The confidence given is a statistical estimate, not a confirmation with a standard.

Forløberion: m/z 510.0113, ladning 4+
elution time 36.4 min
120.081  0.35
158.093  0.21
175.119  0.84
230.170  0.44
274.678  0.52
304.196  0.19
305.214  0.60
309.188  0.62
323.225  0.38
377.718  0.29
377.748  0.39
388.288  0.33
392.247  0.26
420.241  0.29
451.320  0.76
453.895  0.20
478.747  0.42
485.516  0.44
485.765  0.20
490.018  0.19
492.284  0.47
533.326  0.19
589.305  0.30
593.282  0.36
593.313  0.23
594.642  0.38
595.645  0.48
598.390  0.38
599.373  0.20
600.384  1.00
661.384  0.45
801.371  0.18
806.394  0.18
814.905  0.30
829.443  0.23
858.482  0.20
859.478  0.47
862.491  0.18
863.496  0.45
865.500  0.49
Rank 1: [TMTpro]-SRS[Phospho]HSDNDRFK[TMTpro] (prob. 98%)
Calculated mass: 2036.0086 Da; Error: +3.7 ppm; Explained intensity: 42%; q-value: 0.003; Source protein: Serine/arginine-rich splicing factor 10 (Srsf10, Q9R0U0); Protein's organism: Mus musculus; Residues the ladder does not order: S3-H4, S5-D6, N7-D8
Interpreted peaks: 451.320 y1, 598.390 y2, 377.748 y3++, 492.284 y5++, 593.313 y7++, 392.247 b1, 274.678 b2++, 309.188 b3-H3PO4++, 377.718 b4-H3PO4++, 478.747 b6-H3PO4++, 593.282 b8-H3PO4++, 485.516 parent-H3PO4++++, 120.081 imm. F, 305.214 tag ion, 485.765 parent-H3PO4++++ 13C

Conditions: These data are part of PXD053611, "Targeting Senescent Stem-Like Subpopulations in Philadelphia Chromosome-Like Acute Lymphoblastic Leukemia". This one is from Mus musculus. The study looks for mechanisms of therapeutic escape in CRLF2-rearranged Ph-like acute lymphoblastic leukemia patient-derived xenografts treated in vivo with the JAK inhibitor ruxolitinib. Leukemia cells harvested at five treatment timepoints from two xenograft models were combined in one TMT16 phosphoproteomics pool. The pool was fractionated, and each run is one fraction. Recorded for this sample: run type: fraction series; material: leukemia cells from xenograft; health: CRLF2-rearranged Ph-like B-cell acute lymphoblastic leukemia; treatment: ruxolitinib in vivo; extract: TiO2 phosphopeptide enrichment; mixed channels: ruxolitinib 0, 3, 7, 28, 56 days in two xenograft models; fraction: 15. Proteins were cut into peptides with trypsin. Peptides were fragmented with HCD and the spectra were recorded on Q Exactive HF.